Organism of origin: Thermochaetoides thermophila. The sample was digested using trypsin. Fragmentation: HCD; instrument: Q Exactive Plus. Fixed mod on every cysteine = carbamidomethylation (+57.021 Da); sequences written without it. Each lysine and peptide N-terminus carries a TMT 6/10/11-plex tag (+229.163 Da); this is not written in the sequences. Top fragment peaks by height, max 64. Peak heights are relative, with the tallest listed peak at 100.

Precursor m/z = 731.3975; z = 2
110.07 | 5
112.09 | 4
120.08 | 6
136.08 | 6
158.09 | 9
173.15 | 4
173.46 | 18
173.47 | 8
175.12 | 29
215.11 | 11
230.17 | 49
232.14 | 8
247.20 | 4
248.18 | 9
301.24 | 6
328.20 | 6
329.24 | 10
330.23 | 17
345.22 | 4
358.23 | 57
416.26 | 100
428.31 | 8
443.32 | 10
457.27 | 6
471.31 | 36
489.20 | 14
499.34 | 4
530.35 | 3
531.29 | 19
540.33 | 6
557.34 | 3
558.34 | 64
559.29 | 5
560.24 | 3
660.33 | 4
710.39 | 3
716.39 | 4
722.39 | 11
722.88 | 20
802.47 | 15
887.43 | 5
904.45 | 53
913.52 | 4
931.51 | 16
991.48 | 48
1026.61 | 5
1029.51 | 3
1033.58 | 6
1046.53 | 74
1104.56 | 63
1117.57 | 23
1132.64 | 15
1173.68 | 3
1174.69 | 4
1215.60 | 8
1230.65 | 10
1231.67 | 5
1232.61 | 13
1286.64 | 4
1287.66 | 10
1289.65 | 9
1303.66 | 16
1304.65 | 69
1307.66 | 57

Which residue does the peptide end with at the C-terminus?
Arginine, R.

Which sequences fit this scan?
QLSPFEDALGR
Conf.: almost certain

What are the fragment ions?
416.26 [y(4)] | 1046.53 [b(7)] | 558.34 [b(3)] | 1104.56 [y(10)] | 358.23 [b(1)] | 904.45 [y(8)] | 230.17 [intact tag] | 991.48 [y(9)] | 471.31 [b(2)] | 175.12 [y(1)] | 1117.57 [b(8)] | 722.88 [p-NH3^2+] | 531.29 [y(5)] | 330.23 [a(1)] | 931.51 [b(6)] | 802.47 [b(5)] | 489.20 [int PFED] | 722.39 [p-H2O^2+] | 215.11 [y(2)-NH3] | 1230.65 [b(9)] | 443.32 [a(2)] | 158.09 [y(1)-NH3] | 232.14 [y(2)] | 328.20 [y(3)-NH3] | 540.33 [b(3)-H2O] | 120.08 [immonium F] | 887.43 [y(8)-NH3] | 345.22 [y(3)] | 112.09 [immonium R-NH3] | 660.33 [y(6)] | 530.35 [a(3)] | 560.24 [int PFEDA] | 1029.51 [b(7)-NH3]

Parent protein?
E3 ubiquitin-protein ligase RSP5 (RSP5, G0S9J5, Chaetomium thermophilum), residues 238 to 248.

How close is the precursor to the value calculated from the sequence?
Computed m/z 731.3986, giving -1.5 ppm error.